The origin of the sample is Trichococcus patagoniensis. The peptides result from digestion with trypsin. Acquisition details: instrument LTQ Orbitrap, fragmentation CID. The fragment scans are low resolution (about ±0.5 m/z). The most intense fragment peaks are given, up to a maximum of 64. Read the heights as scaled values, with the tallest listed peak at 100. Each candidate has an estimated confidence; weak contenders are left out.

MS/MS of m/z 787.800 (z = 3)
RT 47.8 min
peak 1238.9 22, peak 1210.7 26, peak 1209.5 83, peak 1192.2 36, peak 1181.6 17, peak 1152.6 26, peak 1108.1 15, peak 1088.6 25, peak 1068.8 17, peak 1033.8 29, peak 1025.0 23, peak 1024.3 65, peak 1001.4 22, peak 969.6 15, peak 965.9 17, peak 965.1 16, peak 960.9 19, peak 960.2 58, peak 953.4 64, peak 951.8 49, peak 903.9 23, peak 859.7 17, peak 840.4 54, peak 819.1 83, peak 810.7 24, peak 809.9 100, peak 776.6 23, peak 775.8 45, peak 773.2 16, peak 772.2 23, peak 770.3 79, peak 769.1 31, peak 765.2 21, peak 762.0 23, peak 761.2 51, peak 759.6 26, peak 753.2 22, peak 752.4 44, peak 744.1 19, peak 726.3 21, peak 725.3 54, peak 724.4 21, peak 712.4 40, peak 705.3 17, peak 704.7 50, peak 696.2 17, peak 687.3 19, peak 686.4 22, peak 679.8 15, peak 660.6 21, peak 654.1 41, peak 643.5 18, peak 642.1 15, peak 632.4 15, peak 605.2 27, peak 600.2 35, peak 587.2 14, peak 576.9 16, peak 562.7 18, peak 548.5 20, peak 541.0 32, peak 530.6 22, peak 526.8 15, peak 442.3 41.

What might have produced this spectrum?
1. QSVREPLQTGLKALDALVPIGR: 99%

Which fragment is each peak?
819.1 (b15 2+), 1209.5 (b11), 1024.3 (y19 2+ or y10), 953.4 (y9), 960.2 (b18 2+), 725.3 (y7), 840.4 (y8), 761.2 (b14 2+), 704.7 (b13 2+), 752.4 (b14-H2O 2+), 442.3 (y4), 654.1 (y6), 712.4 (y14 2+), 600.2 (b5), 541.0 (y5), 605.2 (b11 2+), 1152.6 (y11), 726.3 (y7 isotope), 576.9 (y11 2+)